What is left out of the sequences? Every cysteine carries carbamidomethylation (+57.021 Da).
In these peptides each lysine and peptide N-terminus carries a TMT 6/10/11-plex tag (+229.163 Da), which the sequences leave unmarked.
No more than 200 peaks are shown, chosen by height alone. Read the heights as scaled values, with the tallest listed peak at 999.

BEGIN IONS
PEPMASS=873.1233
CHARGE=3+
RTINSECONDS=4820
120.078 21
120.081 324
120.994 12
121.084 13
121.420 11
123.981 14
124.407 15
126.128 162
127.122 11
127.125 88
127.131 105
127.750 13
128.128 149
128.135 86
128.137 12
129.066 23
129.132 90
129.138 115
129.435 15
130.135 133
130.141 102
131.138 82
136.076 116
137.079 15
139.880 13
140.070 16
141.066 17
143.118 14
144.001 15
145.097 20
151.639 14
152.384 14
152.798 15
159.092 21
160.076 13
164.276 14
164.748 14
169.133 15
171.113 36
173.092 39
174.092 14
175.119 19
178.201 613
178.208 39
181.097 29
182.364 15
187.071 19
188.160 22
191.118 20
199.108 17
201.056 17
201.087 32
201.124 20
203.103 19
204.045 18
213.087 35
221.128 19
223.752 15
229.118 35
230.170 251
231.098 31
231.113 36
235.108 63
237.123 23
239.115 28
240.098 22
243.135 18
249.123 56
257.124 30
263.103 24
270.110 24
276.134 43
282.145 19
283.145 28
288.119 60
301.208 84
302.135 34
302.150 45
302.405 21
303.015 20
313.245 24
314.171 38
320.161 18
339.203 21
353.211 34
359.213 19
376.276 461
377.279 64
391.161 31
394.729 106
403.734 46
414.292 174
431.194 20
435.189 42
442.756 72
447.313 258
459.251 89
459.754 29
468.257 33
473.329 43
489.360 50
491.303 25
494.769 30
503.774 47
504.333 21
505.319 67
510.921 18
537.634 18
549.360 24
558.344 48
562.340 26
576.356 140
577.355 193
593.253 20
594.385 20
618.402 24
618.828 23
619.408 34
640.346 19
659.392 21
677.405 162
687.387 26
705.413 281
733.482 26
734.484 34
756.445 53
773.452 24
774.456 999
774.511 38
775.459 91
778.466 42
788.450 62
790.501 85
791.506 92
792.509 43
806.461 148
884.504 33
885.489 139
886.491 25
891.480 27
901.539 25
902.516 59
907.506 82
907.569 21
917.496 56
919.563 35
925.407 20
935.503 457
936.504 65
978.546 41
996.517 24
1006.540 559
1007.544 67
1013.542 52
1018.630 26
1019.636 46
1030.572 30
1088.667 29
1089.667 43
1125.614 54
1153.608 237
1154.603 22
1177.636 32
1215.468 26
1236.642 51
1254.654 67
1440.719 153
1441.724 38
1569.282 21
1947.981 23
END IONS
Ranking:
- ALYQTEAFTADFQQPTEAK (high, 99%)
Modified residues: only the fixed ones
Elemental formula: C113[13C]8H183N25[15N]2O37
Calculated mass: 2616.3477 Da
Intensity explained: 74%
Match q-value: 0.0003
Organism: Mus musculus
Residues whose order the peaks leave open: A10-D11
Fragment ions: y5 (774.456); b7 (1006.540); y1 (376.276); b6 (935.503); F immonium (120.081); b4 (705.413); y2 (447.313); whole tag (230.170); b8 (1153.608); b3 (577.355); b2 (414.292); reporter (126.128); y4 (677.405); b11 (1440.719); reporter (128.128); b5 (806.461); y3 (576.356); y6-NH3 (885.489); reporter (130.135); Y immonium (136.076); reporter (129.138); reporter (127.131); reporter (130.141); y5 isotope (775.459); reporter (129.132); reporter (127.125); reporter (128.135); b1 (301.208); a6 (907.506); reporter (131.138); y6-H2O(2+) (442.756); b7 isotope (1007.544); b9 (1254.654); b6 isotope (936.504); y1 isotope (377.279); DF-CO internal (235.108); b5-H2O (788.450); TAD internal (288.119); y6 (902.516); b6-H2O (917.496); FT internal (249.123); a8 (1125.614); y5-H2O (756.445); y7-NH3 (1013.542); b9-H2O (1236.642); y3-H2O (558.344); AFT-H2O internal (302.150); FQ internal (276.134); a5 (778.466); FTAD internal (435.189); a7 (978.546); TA internal (173.092); b11 isotope (1441.724); PT-CO internal (171.113); FT-H2O internal (231.113); TE-H2O internal (213.087); TEA internal (302.135); y6-H2O (884.504); EA internal (201.087); y8 (1177.636); TE internal (231.098); DFQ internal (391.161); y7 (1030.572); QQ internal (257.124); PT-H2O internal (181.097); y6-NH3 isotope (886.491); a3 (549.360); DF internal (263.103); TAD-H2O internal (270.110); b8 isotope (1154.603); y4-H2O (659.392); y4(2+) (339.203); TA-CO internal (145.097); FT-CO internal (221.128); AD internal (187.071); TE-CO internal (203.103); AFT internal (320.161); PT internal (199.108); Y immonium isotope (137.079); F immonium isotope (121.084); reporter (128.137); reporter (127.122)

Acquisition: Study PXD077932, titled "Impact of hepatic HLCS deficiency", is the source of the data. Sample organism: Mus musculus. Recorded for this sample: run type: fraction series; material: liver; genotype: Hlcs floxed; time: 24 h fasted; tmt mix: eGFP-injected control and iCre-injected Hlcs liver knockout; fraction: 3. Digested with trypsin. How were the spectra acquired? On Orbitrap Fusion Lumos, using HCD.